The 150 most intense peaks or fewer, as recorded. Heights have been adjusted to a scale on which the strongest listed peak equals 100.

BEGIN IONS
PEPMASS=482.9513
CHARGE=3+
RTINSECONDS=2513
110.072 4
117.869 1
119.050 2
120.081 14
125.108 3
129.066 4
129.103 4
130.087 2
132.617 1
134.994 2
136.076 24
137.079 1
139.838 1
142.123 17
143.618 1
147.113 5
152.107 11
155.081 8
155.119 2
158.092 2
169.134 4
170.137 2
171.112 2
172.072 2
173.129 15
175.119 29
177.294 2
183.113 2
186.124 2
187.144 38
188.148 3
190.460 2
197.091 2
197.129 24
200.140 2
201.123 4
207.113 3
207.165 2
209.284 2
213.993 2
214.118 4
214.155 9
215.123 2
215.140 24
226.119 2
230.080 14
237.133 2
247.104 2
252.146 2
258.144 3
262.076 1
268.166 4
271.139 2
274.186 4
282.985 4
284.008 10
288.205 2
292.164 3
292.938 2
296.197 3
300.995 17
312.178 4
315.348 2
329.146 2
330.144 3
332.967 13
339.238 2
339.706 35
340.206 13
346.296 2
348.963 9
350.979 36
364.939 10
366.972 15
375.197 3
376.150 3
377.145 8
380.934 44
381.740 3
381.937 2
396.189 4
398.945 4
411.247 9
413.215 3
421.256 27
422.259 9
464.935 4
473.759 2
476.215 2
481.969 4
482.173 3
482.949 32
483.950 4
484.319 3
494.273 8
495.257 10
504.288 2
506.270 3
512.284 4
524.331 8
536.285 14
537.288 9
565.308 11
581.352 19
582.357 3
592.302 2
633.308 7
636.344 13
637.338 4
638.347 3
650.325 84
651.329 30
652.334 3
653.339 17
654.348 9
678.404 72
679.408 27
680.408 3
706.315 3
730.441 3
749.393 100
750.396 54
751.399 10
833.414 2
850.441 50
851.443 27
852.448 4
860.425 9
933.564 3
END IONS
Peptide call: [Carbamyl]-KAIKLTVNDFVR
Conf.: 0.85
Close rivals: KAIK[Carbamyl]LTVNDFVR, probability 0.10
Too few site-determining ions to place the modification firmly.
Modifications: carbamylation on the N-terminus
Calculated monoisotopic mass: 1445.8354 Da
Precursor error: -2.3 ppm
Precursor neutral mass: 1445.832 Da
Residues whose order the peaks leave open: K1-L5
Matched peaks (first sequence): 120.081 (F immonium) | 158.092 (y1-NH3+) | 175.119 (y1+) | 226.119 (b2-NH3+) | 274.186 (y2+) | 329.146 (internal-VND) | 375.197 (y6++) | 377.145 (internal-NDF) | 421.256 (y3+) | 422.259 (y3+ 13C) | 473.759 (y8-NH3++) | 476.215 (internal-VNDF) | 482.949 (precursor+++) | 536.285 (y4+) | 537.288 (y4+ 13C) | 633.308 (y5-NH3+) | 650.325 (y5+) | 651.329 (y5+ 13C) | 652.334 (y5+ 13C2) | 749.393 (y6+) | 750.396 (y6+ 13C) | 751.399 (y6+ 13C2) | 833.414 (y7-NH3+) | 850.441 (y7+) | 851.443 (y7+ 13C) | 852.448 (y7+ 13C2)

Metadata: Material from Homo sapiens was analysed. Precursor fragmentation: HCD.